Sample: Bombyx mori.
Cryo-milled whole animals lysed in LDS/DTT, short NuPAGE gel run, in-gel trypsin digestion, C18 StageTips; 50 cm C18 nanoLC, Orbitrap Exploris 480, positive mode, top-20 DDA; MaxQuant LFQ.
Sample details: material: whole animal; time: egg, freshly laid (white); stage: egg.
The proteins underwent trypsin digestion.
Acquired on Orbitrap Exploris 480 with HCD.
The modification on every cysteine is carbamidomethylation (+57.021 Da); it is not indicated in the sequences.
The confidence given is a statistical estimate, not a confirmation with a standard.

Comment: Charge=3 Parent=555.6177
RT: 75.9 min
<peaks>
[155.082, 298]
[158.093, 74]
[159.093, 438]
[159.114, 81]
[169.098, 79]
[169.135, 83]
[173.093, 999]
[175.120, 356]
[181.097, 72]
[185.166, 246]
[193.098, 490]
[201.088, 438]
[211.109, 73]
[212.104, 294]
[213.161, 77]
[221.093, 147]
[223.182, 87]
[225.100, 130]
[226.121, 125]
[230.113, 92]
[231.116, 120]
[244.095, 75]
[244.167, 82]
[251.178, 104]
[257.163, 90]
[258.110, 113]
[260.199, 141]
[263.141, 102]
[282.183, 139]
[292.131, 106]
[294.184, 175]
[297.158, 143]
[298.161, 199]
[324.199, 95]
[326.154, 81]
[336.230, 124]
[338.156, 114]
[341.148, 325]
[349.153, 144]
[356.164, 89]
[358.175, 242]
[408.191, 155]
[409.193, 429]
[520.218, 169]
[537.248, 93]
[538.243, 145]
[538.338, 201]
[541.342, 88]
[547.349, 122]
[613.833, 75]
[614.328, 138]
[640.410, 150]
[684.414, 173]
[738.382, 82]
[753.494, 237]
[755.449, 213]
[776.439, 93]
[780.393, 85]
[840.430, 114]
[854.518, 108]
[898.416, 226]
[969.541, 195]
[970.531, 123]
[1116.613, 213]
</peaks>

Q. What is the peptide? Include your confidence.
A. AEGYQFDVAHTSVLK (confidence 99%)

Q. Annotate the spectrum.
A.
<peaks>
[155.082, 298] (?)
[158.093, 74] (?)
[159.093, 438] (?)
[159.114, 81] (?)
[169.098, 79] (?)
[169.135, 83] (?)
[173.093, 999] (a2)
[175.120, 356] (?)
[181.097, 72] (?)
[185.166, 246] (?)
[193.098, 490] (?)
[201.088, 438] (b2)
[211.109, 73] (?)
[212.104, 294] (?)
[213.161, 77] (?)
[221.093, 147] (?)
[223.182, 87] (?)
[225.100, 130] (?)
[226.121, 125] (?)
[230.113, 92] (a3)
[231.116, 120] (?)
[244.095, 75] (?)
[244.167, 82] (?)
[251.178, 104] (?)
[257.163, 90] (?)
[258.110, 113] (b3)
[260.199, 141] (y2)
[263.141, 102] (?)
[282.183, 139] (?)
[292.131, 106] (?)
[294.184, 175] (?)
[297.158, 143] (?)
[298.161, 199] (?)
[324.199, 95] (?)
[326.154, 81] (?)
[336.230, 124] (?)
[338.156, 114] (?)
[341.148, 325] (?)
[349.153, 144] (int(GYQ))
[356.164, 89] (?)
[358.175, 242] (?)
[408.191, 155] (?)
[409.193, 429] (?)
[520.218, 169] (?)
[537.248, 93] (?)
[538.243, 145] (?)
[538.338, 201] (?)
[541.342, 88] (?)
[547.349, 122] (y5)
[613.833, 75] (y11-H2O(2+))
[614.328, 138] (y11-NH3(2+))
[640.410, 150] (?)
[684.414, 173] (y6)
[738.382, 82] (?)
[753.494, 237] (?)
[755.449, 213] (y7)
[776.439, 93] (?)
[780.393, 85] (?)
[840.430, 114] (?)
[854.518, 108] (y8)
[898.416, 226] (?)
[969.541, 195] (y9)
[970.531, 123] (?)
[1116.613, 213] (y10)
</peaks>

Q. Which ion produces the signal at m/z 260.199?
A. m/z 260.199, ion y2, the last 2 residues (LK), charge 1+.